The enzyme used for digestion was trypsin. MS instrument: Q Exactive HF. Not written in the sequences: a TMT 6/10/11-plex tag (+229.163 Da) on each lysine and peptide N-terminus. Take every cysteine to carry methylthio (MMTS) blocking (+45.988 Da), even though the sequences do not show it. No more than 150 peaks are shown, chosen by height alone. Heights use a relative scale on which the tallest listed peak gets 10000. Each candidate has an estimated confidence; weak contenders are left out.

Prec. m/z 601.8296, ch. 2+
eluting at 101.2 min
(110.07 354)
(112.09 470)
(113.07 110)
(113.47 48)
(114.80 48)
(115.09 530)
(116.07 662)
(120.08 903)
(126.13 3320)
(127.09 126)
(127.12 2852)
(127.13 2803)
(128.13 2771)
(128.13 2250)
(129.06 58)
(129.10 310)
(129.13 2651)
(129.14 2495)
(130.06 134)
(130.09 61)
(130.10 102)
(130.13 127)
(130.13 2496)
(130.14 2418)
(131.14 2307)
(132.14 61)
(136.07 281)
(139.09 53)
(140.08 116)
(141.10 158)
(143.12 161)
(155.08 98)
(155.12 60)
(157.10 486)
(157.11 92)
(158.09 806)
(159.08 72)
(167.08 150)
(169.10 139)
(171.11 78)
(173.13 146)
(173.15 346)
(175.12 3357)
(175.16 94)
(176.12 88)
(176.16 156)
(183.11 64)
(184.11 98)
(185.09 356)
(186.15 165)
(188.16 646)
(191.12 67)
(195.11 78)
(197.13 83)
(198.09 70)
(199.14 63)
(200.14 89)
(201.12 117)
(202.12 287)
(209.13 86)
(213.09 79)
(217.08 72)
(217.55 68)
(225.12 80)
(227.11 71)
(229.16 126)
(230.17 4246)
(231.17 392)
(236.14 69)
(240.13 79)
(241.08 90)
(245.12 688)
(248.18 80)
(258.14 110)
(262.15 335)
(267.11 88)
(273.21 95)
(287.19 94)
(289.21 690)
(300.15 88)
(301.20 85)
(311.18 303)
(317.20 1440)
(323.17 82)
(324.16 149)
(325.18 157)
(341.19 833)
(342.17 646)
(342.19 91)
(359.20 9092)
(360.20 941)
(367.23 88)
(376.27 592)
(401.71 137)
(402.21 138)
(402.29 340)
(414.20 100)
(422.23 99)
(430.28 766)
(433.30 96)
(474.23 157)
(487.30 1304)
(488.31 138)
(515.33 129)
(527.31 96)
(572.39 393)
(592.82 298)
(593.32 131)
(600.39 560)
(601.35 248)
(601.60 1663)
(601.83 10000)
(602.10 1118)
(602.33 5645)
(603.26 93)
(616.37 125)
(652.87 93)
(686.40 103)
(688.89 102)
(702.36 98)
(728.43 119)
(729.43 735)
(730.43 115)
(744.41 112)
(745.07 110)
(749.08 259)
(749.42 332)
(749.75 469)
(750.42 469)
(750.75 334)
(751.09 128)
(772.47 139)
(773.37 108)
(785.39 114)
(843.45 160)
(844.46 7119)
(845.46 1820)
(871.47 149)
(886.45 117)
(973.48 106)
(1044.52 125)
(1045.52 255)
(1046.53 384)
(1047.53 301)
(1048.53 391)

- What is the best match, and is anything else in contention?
  SLGLEDPSR (99%)

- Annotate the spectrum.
  m/z 175.12: y(1)
m/z 262.15: y(2)
m/z 359.20: y(3)
m/z 474.23: y(4)
m/z 773.37: y(7)
m/z 886.45: y(8)
m/z 317.20: b(1)
m/z 430.28: b(2)
m/z 487.30: b(3)
m/z 729.43: b(5)
m/z 844.46: b(6)
m/z 157.11: y(1)-H2O
m/z 158.09: y(1)-NH3
m/z 245.12: y(2)-NH3
m/z 341.19: y(3)-H2O
m/z 342.17: y(3)-NH3
m/z 289.21: a(1)
m/z 402.29: a(2)
m/z 592.82: precursor-H2O^2+
m/z 601.83: precursor^2+
m/z 143.12: internal LG-CO
m/z 157.10: internal PS-CO
m/z 167.08: internal PS-H2O
m/z 171.11: internal LG
m/z 185.09: internal PS
m/z 213.09: internal DP
m/z 300.15: internal GLE
m/z 112.09: imm R-NH3
m/z 230.17: intact tag
m/z 126.13: reporter ion
m/z 127.12: reporter ion
m/z 127.13: reporter ion
m/z 128.13: reporter ion
m/z 128.13: reporter ion
m/z 129.13: reporter ion
m/z 129.14: reporter ion
m/z 130.13: reporter ion
m/z 130.13: reporter ion
m/z 130.14: reporter ion
m/z 131.14: reporter ion
m/z 132.14: reporter ion 13C
m/z 176.12: y(1) 13C
m/z 231.17: intact tag 13C
m/z 342.19: y(3)-H2O 13C
m/z 360.20: y(3) 13C
m/z 488.31: b(3) 13C
m/z 593.32: precursor-H2O^2+ 13C
m/z 602.33: precursor^2+ 13C
m/z 730.43: b(5) 13C
m/z 845.46: b(6) 13C